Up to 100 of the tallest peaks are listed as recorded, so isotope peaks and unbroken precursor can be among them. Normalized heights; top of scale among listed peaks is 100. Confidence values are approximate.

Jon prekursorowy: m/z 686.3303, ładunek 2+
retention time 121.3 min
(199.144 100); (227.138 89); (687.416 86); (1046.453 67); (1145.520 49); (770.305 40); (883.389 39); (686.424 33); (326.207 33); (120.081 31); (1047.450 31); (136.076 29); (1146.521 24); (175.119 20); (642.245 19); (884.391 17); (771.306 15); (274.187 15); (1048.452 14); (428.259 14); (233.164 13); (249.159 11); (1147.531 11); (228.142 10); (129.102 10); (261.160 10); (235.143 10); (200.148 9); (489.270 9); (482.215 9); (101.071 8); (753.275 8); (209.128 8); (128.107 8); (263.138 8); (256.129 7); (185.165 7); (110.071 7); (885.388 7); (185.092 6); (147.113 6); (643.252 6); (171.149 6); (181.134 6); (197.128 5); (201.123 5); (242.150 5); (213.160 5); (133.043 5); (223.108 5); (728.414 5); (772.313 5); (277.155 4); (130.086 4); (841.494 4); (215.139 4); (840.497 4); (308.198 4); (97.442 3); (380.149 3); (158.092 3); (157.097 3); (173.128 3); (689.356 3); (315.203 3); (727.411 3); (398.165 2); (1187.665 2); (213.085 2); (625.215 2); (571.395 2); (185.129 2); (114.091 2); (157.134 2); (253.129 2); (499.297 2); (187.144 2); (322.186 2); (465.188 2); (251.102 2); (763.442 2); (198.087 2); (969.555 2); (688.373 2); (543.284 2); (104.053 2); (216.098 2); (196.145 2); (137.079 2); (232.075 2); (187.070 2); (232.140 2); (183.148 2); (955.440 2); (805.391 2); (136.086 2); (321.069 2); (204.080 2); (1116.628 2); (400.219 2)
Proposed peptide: [+42.0106]-AIVYLQC[+57.0215]C[+57.0215]FR
Certainty: 70%
Peak identities: 101.07 (imm. Q), 120.08 (imm. F), 133.04 (imm. C(cam)), 136.08 (imm. Y), 137.08 (imm. Y M+1), 158.09 (y1-NH3), 175.12 (y1), 185.17 (int. IV-CO), 199.14 (a2), 200.15 (a2 M+1), 209.13 (b2-H2O), 213.16 (int. IV), 227.14 (b2), 228.14 (b2 M+1), 235.14 (int. VY-CO), 242.15 (int. LQ), 249.16 (int. YL-CO), 263.14 (int. VY), 277.16 (int. YL), 308.20 (b3-H2O), 321.07 (int. C[+57.0215]C[+57.0215]), 322.19 (y2), 326.21 (b3), 465.19 (y3-NH3), 482.22 (y3), 489.27 (b4), 625.22 (y4-NH3), 642.25 (y4), 643.25 (y4 M+1), 753.28 (y5-NH3), 770.31 (y5), 771.31 (y5 M+1), 772.31 (y5 M+2), 883.39 (y6), 884.39 (y6 M+1), 885.39 (y6 M+2), 1046.45 (y7), 1047.45 (y7 M+1), 1048.45 (y7 M+2), 1145.52 (y8), 1146.52 (y8 M+1), 1147.53 (y8 M+2)

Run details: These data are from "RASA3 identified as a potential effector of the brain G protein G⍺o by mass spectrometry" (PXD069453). This sample is of Mus musculus origin. Enzyme: trypsin. Mass spectrometer used: Q Exactive Plus.